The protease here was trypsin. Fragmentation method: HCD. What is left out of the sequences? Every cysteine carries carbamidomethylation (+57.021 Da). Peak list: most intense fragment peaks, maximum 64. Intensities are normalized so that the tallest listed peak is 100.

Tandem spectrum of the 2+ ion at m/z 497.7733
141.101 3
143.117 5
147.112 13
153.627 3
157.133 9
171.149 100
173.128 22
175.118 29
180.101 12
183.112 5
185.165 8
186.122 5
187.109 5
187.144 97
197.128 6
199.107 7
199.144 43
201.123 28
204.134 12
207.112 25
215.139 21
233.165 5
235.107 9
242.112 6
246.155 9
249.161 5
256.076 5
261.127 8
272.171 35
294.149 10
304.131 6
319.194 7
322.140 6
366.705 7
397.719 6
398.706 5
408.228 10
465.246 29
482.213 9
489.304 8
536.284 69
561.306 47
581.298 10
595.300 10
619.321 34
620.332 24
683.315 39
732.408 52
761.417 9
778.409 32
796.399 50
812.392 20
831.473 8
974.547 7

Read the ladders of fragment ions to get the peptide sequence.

The precursor at m/z 497.7733, charge 2+, has a neutral mass of 993.532 Da.

y series, reading in from the C-terminus, initial value water plus a proton (19.018):
y1 147.112: +128.094 = K
y2 204.134: +57.022 = G
y4 408.228: +204.094 = a gap that could be F + G
y5 465.246: +57.018 = G
y6 536.284: +71.038 = A
y7 683.315: +147.031 = M(+15.99)
y8 796.399: +113.084 = L/I
What remains between the final y ion and the whole peptide (MH+)? 198.14 = possibly V + V

That gives [198.14 Da]LM[+15.9949]AG[204.094 Da]GK; these steps do not settle the rest. Any L could be I.

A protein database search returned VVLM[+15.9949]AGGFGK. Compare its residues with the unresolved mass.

198.14 = VV (calculated 198.137)
204.094 = GF (calculated 204.090)
Its calculated mass is 993.532 Da, and the precursor gives 993.532.

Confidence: very high, 99%
Peaks accounted for: 147.11 is y1, 204.13 is y2, 408.23 is y4, 465.25 is y5, 536.28 is y6, 683.32 is y7, 796.40 is y8, 398.71 is y8++, 199.14 is b2, 186.12 is y2-H2O, 187.11 is y2-NH3, 619.32 is y7-CH4SO, 366.71 is y8-CH4SO++, 831.47 is y9-CH4SO, 171.15 is a2